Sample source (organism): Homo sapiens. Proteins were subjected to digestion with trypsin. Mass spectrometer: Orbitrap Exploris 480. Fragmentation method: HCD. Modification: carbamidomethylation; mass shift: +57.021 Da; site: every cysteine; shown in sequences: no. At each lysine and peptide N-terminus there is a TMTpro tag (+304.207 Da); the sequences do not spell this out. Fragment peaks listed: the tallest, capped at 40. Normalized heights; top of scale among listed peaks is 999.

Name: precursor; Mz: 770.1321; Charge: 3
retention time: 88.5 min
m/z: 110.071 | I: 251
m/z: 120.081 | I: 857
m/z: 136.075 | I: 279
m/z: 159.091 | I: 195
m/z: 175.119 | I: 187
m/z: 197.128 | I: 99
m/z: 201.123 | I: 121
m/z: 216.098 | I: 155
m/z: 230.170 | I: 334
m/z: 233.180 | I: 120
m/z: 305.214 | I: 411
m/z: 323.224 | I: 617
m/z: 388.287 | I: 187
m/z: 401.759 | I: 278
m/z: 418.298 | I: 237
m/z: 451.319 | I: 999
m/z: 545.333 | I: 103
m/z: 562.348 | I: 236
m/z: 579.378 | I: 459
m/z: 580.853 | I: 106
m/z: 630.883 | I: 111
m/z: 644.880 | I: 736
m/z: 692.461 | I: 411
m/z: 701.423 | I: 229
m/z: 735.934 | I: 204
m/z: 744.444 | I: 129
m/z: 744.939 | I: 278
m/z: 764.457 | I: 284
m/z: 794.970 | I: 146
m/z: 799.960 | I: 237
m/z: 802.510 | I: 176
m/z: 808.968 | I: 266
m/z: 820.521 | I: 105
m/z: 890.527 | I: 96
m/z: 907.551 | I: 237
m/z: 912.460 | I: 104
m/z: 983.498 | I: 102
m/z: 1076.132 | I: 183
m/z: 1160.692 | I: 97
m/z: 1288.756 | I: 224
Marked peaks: {"y1 +K": 451.319, "y2 +Q": 579.378, "y3 +L": 692.461, "y4 +Q": 820.521, "y5 +S": 907.551, "b1 +I": 418.298, "b4 +RID": 802.510, "b4^2+": 401.759, "b7^2+ +SLS": 545.333, "b8 +A": 1160.692, "b8^2+": 580.853, "b9 +Q": 1288.756, "b9^2+": 644.880, "b10^2+ +L": 701.423, "b11^2+ +S": 744.939, "b12^2+ +Q": 808.968, "y2-NH3": 562.348, "y5-NH3": 890.527, "b11-H2O^2+": 735.934, "b12-H2O^2+": 799.960, "parent-NH3^3+": 764.457, "int SL": 201.123, "int SQ": 216.098, "whole tag": 305.214}
Sequences that fit:
* IRIDSLSAQLSQLQK (prob. 99%)
Modified residues: only the fixed ones | Formula: C89[13C]14H180N24[15N]4O30 | Theoretical neutral mass: 2307.3771 Da | Mass error: -1.1 ppm | Explained intensity: 63% | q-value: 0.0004 | From protein: Prelamin-A/C (LMNA, P02545) | Taxon: Homo sapiens | Order not fixed by the main ion series: R2-D4, S5-S7